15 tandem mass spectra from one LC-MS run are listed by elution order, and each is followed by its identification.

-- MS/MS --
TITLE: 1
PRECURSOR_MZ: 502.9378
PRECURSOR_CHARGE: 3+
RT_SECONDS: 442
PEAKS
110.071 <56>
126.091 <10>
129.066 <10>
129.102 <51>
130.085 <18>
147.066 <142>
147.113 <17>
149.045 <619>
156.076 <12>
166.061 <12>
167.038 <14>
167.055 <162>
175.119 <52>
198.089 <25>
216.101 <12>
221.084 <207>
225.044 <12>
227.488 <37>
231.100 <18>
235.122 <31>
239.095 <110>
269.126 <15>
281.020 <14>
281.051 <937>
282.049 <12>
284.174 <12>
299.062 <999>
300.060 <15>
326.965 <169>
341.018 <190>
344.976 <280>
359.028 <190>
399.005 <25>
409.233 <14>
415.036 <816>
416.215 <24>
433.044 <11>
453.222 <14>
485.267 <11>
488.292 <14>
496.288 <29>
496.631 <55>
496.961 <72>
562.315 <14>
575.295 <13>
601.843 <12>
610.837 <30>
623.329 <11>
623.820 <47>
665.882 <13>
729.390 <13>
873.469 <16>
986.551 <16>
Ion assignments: 110.071 -> immonium H | 129.066 -> b2 | 129.102 -> y1-H2O | 130.085 -> y1-NH3 | 147.113 -> y1 | 198.089 -> b3-H2O | 216.101 -> b3 | 269.126 -> b4-H2O | 284.174 -> y2 | 485.267 -> y8-NH3(2+) | 562.315 -> y9(2+) | 601.843 -> y10-H2O(2+) | 610.837 -> y10(2+) | 873.469 -> y7 | 986.551 -> y8
Suggested sequence: AGSAPHLTHHTLHK (confidence 0.90)

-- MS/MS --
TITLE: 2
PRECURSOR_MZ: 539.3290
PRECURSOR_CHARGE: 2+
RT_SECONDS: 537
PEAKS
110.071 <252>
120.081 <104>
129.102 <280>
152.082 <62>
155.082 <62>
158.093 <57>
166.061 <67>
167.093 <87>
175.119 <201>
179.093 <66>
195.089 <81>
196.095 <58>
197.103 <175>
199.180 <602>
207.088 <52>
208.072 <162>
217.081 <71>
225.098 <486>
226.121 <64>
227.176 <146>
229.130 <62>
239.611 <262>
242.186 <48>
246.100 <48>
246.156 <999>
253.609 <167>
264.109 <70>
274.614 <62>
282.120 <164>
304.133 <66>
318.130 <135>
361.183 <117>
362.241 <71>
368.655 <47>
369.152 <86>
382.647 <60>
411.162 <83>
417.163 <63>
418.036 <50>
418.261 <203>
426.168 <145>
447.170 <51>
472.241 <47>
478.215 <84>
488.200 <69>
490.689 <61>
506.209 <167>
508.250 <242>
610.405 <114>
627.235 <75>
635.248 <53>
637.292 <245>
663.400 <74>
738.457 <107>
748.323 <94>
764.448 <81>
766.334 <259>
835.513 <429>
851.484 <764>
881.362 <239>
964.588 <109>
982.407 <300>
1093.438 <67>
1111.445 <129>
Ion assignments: 129.102 -> y1-H2O | 199.180 -> a2 | 227.176 -> b2 | 362.241 -> y3 | 663.400 -> y6 | 764.448 -> y7 | 851.484 -> y8
Suggested sequence: IISTTTVSKK (confidence 0.90)

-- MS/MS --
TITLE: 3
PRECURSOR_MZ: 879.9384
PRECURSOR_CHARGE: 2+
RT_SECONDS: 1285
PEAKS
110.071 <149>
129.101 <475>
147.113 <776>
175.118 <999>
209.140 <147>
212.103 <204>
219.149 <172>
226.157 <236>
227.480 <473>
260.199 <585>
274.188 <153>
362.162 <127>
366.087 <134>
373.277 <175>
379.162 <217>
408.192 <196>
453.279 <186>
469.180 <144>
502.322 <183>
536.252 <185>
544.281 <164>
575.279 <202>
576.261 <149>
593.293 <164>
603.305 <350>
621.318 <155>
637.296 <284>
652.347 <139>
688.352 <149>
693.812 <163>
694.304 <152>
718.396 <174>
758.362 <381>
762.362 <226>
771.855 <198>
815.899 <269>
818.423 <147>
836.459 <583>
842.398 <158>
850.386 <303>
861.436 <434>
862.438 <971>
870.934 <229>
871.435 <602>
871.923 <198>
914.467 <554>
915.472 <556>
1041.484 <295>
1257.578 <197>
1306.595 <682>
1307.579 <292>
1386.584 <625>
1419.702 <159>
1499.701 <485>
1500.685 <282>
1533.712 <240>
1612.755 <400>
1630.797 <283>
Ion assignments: 129.101 -> y1-H2O | 147.113 -> y1 | 212.103 -> internal-PN | 226.157 -> b2 | 260.199 -> y2 | 373.277 -> y3 | 453.279 -> b4 | 502.322 -> y4 | 693.812 -> b12(2+) | 718.396 -> y6 | 758.362 -> y13-H2O(2+) | 815.899 -> y14(2+) | 870.934 -> parent-H2O(2+) | 871.435 -> parent-NH3(2+) | 1041.484 -> b9 | 1257.578 -> b11 | 1306.595 -> y11 | 1386.584 -> b12 | 1419.702 -> y12 | 1499.701 -> b13 | 1533.712 -> y13 | 1612.755 -> b14 | 1630.797 -> y14
Suggested sequence: KPNIGC[+57.0215]QQDSEELLK (confidence 0.99)

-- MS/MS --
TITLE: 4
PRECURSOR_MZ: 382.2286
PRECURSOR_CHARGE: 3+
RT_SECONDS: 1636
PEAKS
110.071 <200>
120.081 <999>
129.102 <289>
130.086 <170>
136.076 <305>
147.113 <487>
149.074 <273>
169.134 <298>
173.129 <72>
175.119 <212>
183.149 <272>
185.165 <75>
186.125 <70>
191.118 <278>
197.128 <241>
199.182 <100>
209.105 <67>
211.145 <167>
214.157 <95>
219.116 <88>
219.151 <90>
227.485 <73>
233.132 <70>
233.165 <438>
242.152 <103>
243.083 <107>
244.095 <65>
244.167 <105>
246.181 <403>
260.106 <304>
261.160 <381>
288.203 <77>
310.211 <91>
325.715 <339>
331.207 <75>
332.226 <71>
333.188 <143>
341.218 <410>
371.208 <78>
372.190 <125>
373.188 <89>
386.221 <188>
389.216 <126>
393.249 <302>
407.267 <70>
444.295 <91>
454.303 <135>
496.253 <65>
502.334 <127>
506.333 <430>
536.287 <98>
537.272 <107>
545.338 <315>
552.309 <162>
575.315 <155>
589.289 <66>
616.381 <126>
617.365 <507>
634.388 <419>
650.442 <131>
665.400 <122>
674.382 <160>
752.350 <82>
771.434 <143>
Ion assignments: 120.081 -> immonium F | 129.102 -> y1-H2O | 130.086 -> y1-NH3 | 147.113 -> y1 | 233.165 -> a2 | 261.160 -> b2 | 310.211 -> internal-LPV | 332.226 -> y3 | 386.221 -> y7(2+) | 575.315 -> y5 | 674.382 -> y6 | 771.434 -> y7
Suggested sequence: FILPVNEGKK (confidence 0.99)

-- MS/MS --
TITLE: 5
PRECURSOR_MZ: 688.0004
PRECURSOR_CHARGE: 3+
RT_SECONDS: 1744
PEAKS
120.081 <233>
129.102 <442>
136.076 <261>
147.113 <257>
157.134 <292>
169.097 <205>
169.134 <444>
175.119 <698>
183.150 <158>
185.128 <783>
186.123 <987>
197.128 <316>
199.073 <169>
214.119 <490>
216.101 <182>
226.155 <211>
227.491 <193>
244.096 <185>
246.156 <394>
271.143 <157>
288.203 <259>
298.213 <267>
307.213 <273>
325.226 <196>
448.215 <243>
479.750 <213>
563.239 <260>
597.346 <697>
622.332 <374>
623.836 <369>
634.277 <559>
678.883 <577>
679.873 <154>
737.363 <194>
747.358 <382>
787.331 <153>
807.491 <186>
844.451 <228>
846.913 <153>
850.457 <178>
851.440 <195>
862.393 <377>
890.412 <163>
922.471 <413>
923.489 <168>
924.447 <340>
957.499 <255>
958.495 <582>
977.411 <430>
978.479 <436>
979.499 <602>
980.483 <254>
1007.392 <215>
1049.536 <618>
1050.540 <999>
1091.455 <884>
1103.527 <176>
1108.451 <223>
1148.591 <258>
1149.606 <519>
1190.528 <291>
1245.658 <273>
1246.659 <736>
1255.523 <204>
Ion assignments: 120.081 -> immonium F | 136.076 -> immonium Y | 175.119 -> y1 | 597.346 -> b6 | 787.331 -> y6 | 807.491 -> b8 | 1007.392 -> y8 | 1108.451 -> y9 | 1255.523 -> y10
Suggested sequence: RGIAAQPLFTGYC[+57.0215]EHEGR (confidence 0.90)

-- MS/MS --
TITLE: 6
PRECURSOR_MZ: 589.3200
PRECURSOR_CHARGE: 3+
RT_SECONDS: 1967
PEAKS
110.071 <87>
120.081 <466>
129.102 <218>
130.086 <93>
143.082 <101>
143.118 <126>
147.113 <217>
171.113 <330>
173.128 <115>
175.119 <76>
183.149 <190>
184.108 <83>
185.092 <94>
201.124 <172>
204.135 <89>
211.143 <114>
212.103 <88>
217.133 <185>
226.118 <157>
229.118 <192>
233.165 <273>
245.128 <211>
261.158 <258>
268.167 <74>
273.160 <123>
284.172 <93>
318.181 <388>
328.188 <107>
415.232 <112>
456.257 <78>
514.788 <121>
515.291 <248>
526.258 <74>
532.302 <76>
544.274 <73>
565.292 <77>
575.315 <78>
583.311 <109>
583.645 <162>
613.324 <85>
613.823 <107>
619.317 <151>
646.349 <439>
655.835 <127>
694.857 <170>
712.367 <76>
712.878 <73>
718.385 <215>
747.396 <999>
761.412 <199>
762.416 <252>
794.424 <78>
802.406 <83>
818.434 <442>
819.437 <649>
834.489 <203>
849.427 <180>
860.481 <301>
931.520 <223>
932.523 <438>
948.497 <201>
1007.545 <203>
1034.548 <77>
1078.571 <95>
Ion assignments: 110.071 -> immonium H | 120.081 -> immonium F | 129.102 -> y1-H2O | 130.086 -> y1-NH3 | 147.113 -> y1 | 212.103 -> b2-H2O | 261.158 -> y2 | 583.311 -> parent-H2O(3+) | 583.645 -> parent-NH3(3+) | 613.324 -> b10-H2O(2+) | 613.823 -> b10-NH3(2+) | 655.835 -> y10(2+) | 694.857 -> b11-H2O(2+) | 712.367 -> y11(2+) | 819.437 -> y13(2+) | 1078.571 -> b9-H2O
Suggested sequence: QTLLSHYRPFYVNK (confidence 0.90)
Further peaks fit a co-eluting peptide: FPLGPVTSTTR, charge 2, m/z 588.33; its peaks: 175.119 -> y1 | 245.128 -> b2 | 415.232 -> b4 | 565.292 -> y5 | 761.412 -> y7 | 818.434 -> y8 | 931.520 -> y9

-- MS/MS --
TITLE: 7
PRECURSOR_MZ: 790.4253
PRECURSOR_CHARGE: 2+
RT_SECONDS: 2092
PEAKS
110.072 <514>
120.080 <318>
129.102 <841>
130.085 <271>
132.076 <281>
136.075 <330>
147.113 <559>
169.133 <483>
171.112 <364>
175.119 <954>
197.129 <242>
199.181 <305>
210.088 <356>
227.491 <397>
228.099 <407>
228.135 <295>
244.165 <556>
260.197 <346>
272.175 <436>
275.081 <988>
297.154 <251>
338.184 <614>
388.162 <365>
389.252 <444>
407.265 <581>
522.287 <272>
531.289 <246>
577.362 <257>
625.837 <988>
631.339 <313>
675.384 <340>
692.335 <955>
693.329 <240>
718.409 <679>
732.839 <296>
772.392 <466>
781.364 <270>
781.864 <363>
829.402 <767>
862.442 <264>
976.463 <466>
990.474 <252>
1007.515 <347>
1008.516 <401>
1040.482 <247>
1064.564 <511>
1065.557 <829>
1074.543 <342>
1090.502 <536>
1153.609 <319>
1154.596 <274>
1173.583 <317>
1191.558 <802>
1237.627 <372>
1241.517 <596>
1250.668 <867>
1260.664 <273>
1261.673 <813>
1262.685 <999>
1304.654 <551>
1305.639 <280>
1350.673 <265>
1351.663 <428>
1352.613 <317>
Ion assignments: 120.080 -> immonium F | 129.102 -> y1-H2O | 130.085 -> y1-NH3 | 136.075 -> immonium Y | 147.113 -> y1 | 260.197 -> y2 | 389.252 -> y3-H2O | 407.265 -> y3 | 522.287 -> y4 | 718.409 -> y6 | 862.442 -> b7 | 1074.543 -> y9 | 1173.583 -> b10 | 1237.627 -> y10
Suggested sequence: KTLYNNQPVDFLK (confidence 0.99)

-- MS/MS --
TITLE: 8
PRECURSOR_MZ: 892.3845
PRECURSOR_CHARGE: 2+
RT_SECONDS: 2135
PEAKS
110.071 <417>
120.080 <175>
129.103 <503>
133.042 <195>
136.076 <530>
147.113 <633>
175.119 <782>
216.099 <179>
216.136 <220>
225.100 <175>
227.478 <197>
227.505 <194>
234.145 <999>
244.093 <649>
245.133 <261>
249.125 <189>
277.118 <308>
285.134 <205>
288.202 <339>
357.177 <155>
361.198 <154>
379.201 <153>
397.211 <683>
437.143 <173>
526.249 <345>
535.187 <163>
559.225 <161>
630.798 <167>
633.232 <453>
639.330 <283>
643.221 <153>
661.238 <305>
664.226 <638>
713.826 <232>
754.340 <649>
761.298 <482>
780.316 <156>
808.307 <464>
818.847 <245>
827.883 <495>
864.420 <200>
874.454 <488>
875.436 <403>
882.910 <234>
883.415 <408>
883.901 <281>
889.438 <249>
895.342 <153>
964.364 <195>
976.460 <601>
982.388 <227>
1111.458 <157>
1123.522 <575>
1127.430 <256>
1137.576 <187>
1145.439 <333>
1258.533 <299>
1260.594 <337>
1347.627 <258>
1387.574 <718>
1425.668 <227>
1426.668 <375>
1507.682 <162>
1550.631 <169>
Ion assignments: 110.071 -> immonium H | 120.080 -> immonium F | 129.103 -> y1-H2O | 133.042 -> immonium C(cam) | 136.076 -> immonium Y | 147.113 -> y1 | 216.136 -> y2-H2O | 225.100 -> internal-SH | 234.145 -> y2 | 249.125 -> a2 | 277.118 -> b2 | 285.134 -> internal-HF | 379.201 -> y3-H2O | 397.211 -> y3 | 437.143 -> b3 | 526.249 -> y4 | 630.798 -> y10(2+) | 639.330 -> y5 | 643.221 -> b5-H2O | 661.238 -> b5 | 754.340 -> y12(2+) | 780.316 -> a6 | 808.307 -> b6 | 818.847 -> y13(2+) | 889.438 -> y7 | 895.342 -> b7 | 964.364 -> b8-H2O | 976.460 -> y8 | 982.388 -> b8 | 1123.522 -> y9 | 1127.430 -> b9-H2O | 1145.439 -> b9 | 1258.533 -> b10 | 1260.594 -> y10 | 1347.627 -> y11 | 1387.574 -> b11 | 1507.682 -> y12 | 1550.631 -> b12
Suggested sequence: FEC[+57.0215]SHFSSYLEYSK (confidence 0.99)

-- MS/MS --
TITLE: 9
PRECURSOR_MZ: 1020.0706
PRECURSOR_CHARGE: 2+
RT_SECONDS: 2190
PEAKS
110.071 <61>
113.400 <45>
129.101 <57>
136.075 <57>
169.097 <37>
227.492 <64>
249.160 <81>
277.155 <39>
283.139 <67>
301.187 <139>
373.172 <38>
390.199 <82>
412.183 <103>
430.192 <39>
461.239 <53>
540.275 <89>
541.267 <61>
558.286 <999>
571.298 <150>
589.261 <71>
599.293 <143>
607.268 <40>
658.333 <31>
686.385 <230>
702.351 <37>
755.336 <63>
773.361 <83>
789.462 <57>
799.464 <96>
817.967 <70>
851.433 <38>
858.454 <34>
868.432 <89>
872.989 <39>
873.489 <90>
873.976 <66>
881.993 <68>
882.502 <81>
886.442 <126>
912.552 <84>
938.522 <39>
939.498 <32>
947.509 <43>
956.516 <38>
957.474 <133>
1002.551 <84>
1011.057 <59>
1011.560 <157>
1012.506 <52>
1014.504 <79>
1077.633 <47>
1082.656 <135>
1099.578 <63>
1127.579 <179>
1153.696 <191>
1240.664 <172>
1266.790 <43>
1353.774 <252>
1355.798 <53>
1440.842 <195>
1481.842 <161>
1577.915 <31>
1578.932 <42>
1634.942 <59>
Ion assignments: 110.071 -> immonium H | 129.101 -> y1-H2O | 136.075 -> immonium Y | 169.097 -> internal-PA | 249.160 -> a2 | 277.155 -> b2 | 283.139 -> internal-PAN | 373.172 -> y3-NH3 | 390.199 -> y3 | 412.183 -> internal-PANE | 461.239 -> y4 | 540.275 -> y5-H2O | 541.267 -> y5-NH3 | 558.286 -> y5 | 571.298 -> a5 | 599.293 -> b5 | 686.385 -> y6 | 755.336 -> b7-H2O | 773.361 -> b7 | 789.462 -> y15(2+) | 799.464 -> y7 | 817.967 -> y16(2+) | 858.454 -> a8 | 868.432 -> b8-H2O | 872.989 -> y17-H2O(2+) | 873.489 -> b17-H2O(2+) | 873.976 -> b17-NH3(2+) | 881.993 -> y17(2+) | 882.502 -> b17(2+) | 886.442 -> b8 | 912.552 -> y8 | 938.522 -> y18(2+) | 957.474 -> b9 | 1011.057 -> parent-H2O(2+) | 1011.560 -> parent-NH3(2+) | 1014.504 -> b10 | 1082.656 -> y10 | 1127.579 -> b11 | 1153.696 -> y11 | 1240.664 -> b12 | 1266.790 -> y12 | 1353.774 -> b13 | 1440.842 -> y14 | 1481.842 -> b14 | 1577.915 -> y15 | 1578.932 -> b15 | 1634.942 -> y16
Suggested sequence: YLQGHSSIAGLLLKPANEK (confidence 0.99)

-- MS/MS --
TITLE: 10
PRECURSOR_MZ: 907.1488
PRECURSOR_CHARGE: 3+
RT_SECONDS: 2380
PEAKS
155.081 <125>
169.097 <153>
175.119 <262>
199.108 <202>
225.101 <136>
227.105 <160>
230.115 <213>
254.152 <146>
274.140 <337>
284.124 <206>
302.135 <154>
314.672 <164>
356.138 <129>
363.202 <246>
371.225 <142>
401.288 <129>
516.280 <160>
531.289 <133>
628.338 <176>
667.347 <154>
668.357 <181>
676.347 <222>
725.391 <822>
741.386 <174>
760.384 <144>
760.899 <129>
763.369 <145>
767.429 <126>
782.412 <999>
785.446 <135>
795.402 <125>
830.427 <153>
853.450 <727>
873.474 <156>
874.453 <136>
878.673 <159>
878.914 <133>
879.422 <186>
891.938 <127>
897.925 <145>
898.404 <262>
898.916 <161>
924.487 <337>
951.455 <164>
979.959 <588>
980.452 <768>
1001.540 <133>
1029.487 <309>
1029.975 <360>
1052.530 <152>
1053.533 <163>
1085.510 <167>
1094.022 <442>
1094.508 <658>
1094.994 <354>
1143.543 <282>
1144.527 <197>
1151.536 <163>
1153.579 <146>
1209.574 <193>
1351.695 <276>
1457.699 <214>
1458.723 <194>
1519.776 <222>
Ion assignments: 175.119 -> y1 | 254.152 -> b3-H2O | 314.672 -> y6(2+) | 363.202 -> y7(2+) | 371.225 -> b4 | 531.289 -> y5 | 628.338 -> y6 | 667.347 -> y14-H2O(2+) | 668.357 -> b7-H2O | 676.347 -> y14(2+) | 725.391 -> y7 | 760.384 -> y16(2+) | 767.429 -> b8-H2O | 782.412 -> y8 | 785.446 -> b8 | 853.450 -> y9 | 924.487 -> y10 | 1052.530 -> y11 | 1053.533 -> y11+i | 1153.579 -> y12 | 1351.695 -> y14 | 1519.776 -> y16
Suggested sequence: LSAVVSEVVSQTPAPTTQAAGPPPSTAR (confidence 0.90)

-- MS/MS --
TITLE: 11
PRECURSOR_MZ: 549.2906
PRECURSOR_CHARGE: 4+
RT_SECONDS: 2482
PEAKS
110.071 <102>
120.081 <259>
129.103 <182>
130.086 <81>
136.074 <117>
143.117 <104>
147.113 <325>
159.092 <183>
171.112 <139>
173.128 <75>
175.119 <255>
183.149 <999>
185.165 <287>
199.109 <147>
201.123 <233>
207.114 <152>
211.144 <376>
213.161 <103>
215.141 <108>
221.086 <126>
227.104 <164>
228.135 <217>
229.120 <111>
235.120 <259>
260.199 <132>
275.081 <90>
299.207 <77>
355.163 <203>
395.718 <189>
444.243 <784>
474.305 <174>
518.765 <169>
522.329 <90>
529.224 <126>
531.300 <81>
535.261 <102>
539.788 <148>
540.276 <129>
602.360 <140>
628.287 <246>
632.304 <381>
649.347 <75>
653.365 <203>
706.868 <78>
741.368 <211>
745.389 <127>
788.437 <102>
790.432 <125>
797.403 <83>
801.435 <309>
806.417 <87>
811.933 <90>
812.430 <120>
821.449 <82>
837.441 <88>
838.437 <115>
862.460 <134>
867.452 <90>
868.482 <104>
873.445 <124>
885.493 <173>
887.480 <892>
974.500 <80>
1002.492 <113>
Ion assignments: 110.071 -> immonium H | 159.092 -> immonium W | 175.119 -> y1 | 185.165 -> a2 | 213.161 -> b2 | 474.305 -> y4 | 602.360 -> y5 | 788.437 -> y6 | 801.435 -> b8 | 868.482 -> y7-NH3 | 885.493 -> y7
Suggested sequence: IVGGC[+57.0215]VSKPHSWPWQVSLR with an M+1 precursor (confidence 0.90)

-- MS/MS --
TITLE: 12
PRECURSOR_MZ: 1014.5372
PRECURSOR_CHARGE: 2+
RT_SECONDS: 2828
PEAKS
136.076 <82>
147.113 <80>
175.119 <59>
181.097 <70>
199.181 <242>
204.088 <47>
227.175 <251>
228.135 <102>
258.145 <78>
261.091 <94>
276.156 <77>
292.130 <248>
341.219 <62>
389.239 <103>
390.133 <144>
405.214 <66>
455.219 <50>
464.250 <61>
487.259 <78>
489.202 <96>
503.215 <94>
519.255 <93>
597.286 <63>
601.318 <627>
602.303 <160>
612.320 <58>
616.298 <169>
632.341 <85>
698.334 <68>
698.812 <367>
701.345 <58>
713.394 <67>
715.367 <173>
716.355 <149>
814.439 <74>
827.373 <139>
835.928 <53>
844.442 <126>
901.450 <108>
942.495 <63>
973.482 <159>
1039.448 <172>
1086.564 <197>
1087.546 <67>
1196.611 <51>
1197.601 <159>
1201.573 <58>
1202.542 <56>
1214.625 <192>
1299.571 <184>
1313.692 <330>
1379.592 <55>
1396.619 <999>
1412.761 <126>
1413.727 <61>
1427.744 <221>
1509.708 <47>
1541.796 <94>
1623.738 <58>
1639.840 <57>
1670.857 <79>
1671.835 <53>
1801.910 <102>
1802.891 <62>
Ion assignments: 147.113 -> y1 | 199.181 -> a2 | 227.175 -> b2 | 228.135 -> internal-VQ | 258.145 -> y2-H2O | 261.091 -> internal-ME | 276.156 -> y2 | 341.219 -> internal-VQL | 389.239 -> y3 | 390.133 -> internal-MEE | 487.259 -> b4 | 489.202 -> internal-MEEV | 503.215 -> internal-IMEE | 601.318 -> y5 | 616.298 -> b5 | 698.334 -> y6-H2O | 715.367 -> b6 | 814.439 -> b7 | 835.928 -> y14(2+) | 844.442 -> y7 | 901.450 -> y15(2+) | 942.495 -> b8 | 973.482 -> y8 | 1086.564 -> y9 | 1196.611 -> y10-H2O | 1197.601 -> y10-NH3 | 1214.625 -> y10 | 1313.692 -> y11 | 1412.761 -> y12 | 1427.744 -> b12 | 1541.796 -> y13 | 1639.840 -> b14 | 1670.857 -> y14
Suggested sequence: IIMEEVVQLEKDPDLEK (confidence 0.99)
Further peaks fit a co-eluting peptide: YQLNLPPYPDTEC[+57.0215]VYR, charge 2, m/z 1014.48; its peaks: 175.119 -> y1 | 292.130 -> b2 | 405.214 -> b3 | 519.255 -> b4 | 632.341 -> b5 | 827.373 -> y6 | 1039.448 -> y8 | 1299.571 -> y10 | 1396.619 -> y11 | 1509.708 -> y12 | 1623.738 -> y13

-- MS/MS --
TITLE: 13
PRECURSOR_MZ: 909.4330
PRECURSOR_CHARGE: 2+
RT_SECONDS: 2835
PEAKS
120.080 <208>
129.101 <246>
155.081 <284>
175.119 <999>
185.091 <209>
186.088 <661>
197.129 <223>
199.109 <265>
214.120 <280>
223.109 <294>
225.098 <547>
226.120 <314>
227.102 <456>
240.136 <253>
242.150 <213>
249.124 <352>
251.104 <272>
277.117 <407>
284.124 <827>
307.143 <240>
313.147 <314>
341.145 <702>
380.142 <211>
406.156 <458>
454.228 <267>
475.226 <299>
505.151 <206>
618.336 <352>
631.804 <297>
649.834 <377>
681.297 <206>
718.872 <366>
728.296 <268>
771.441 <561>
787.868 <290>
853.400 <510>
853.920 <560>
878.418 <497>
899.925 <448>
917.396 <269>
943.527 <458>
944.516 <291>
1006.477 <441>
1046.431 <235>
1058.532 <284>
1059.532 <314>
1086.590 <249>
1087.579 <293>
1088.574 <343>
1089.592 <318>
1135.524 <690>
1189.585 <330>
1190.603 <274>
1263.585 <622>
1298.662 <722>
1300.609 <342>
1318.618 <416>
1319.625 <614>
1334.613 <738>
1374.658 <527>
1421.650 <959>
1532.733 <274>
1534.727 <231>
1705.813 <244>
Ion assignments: 155.081 -> b2 | 175.119 -> y1 | 284.124 -> b3 | 618.336 -> y5 | 878.418 -> y7 | 1006.477 -> y8 | 1135.524 -> y9 | 1263.585 -> y10 | 1334.613 -> y11 | 1421.650 -> y12 | 1534.727 -> y13
Suggested sequence: GPELSAQEQMEGLLC[+57.0215]R (confidence 0.99)

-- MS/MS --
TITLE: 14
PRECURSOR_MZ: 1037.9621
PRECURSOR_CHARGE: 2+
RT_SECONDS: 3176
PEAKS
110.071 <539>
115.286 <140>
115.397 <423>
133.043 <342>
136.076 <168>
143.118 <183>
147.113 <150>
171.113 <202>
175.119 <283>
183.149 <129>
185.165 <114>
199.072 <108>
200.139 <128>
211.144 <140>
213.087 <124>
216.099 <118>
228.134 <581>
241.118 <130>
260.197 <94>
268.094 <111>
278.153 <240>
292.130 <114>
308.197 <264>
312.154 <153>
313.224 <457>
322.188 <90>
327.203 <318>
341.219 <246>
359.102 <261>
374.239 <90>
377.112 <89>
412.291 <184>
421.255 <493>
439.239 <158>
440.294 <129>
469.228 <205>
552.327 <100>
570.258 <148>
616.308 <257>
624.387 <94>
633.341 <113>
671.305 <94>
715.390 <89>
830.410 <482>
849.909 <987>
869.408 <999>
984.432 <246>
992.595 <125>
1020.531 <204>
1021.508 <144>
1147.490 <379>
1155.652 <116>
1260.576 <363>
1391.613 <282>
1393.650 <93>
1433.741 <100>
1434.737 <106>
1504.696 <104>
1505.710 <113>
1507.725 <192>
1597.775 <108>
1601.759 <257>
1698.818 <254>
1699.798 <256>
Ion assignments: 133.043 -> immonium C(cam) | 136.076 -> immonium Y | 147.113 -> y1 | 199.072 -> b2-H2O | 278.153 -> y2 | 308.197 -> internal-PPL | 359.102 -> b3-H2O | 377.112 -> b3 | 439.239 -> internal-PPLM | 570.258 -> y4 | 671.305 -> y5 | 849.909 -> y14(2+) | 869.408 -> y7 | 984.432 -> y8 | 1147.490 -> y9 | 1260.576 -> y10 | 1391.613 -> y11 | 1504.696 -> y12 | 1505.710 -> y12+i | 1601.759 -> y13 | 1698.818 -> y14
Suggested sequence: DTC[+57.0215]PPLMLYDPTTYEMK (confidence 0.99)
Further peaks fit a co-eluting peptide: LGGIVLPNDGQC[+57.0215]HLENDVYTMSHYYDYPSIAHLVQK, charge 4, m/z 1037.50; its peaks: 171.113 -> b2 | 228.134 -> b3 | 341.219 -> b4 | 374.239 -> y3 | 1155.652 -> y10 | 1433.741 -> y12

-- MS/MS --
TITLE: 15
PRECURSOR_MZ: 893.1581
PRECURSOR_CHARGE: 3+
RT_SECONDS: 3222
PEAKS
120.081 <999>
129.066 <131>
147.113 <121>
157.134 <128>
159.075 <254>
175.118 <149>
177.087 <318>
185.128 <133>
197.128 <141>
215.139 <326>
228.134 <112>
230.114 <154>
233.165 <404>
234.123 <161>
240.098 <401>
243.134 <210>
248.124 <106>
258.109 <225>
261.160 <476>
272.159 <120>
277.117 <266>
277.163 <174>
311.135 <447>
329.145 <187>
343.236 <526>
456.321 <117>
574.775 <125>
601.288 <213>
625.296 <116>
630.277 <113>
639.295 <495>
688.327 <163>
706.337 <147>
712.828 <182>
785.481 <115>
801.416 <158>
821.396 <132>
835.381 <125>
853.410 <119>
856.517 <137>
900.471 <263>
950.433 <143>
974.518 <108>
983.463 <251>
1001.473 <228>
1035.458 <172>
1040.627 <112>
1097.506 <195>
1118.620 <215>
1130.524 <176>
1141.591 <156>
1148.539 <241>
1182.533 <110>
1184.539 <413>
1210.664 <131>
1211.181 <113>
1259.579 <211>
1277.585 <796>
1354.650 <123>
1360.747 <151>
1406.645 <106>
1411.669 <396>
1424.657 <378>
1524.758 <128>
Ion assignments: 147.113 -> y1 | 230.114 -> a2 | 240.098 -> b2-H2O | 258.109 -> b2 | 272.159 -> internal-ALS | 311.135 -> b3-H2O | 329.145 -> b3 | 343.236 -> y3 | 456.321 -> y4 | 785.481 -> y7 | 856.517 -> y8 | 974.518 -> y18-NH3(2+) | 1040.627 -> y10 | 1118.620 -> y21(2+) | 1210.664 -> y23(2+)
Suggested sequence: EQALSALQLEHTSTQALASELLPVK (confidence 0.90)

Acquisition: Sample source (organism): Bos taurus. Recorded for this sample: strain: Holstein; material: rumen epithelium. The proteins were cleaved with trypsin. Spectra were acquired by HCD fragmentation; the instrument was Q Exactive HF.